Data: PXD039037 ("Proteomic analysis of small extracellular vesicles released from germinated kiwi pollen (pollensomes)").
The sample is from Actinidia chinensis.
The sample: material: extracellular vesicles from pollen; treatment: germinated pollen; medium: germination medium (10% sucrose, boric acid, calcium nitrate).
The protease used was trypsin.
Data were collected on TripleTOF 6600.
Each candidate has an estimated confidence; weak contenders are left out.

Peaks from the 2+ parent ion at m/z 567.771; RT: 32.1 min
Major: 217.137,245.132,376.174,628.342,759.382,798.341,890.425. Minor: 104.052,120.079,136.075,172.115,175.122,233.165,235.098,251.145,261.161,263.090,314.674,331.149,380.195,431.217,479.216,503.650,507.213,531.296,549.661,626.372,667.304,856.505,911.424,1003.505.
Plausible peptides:
  MLMMPGGIER (90%)
Mods: none
Elemental formula: C47H83N13O13S3
Theoretical neutral mass: 1133.5395 Da
Matched intensity: 87%
Bonds covered: 5 of 9
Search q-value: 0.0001
Neutral mass: 1133.527 Da
Explained peaks:
628.342: y(6)
890.425: y(8)
376.174: b(3)
217.137: a(2)
759.382: y(7)
245.132: b(2)
1003.505: y(9)
104.052: Imm-M
314.674: y(6)^2
507.213: b(4)
263.090: internal MM
479.216: a(4)
380.195: y(7)^2
175.122: y(1)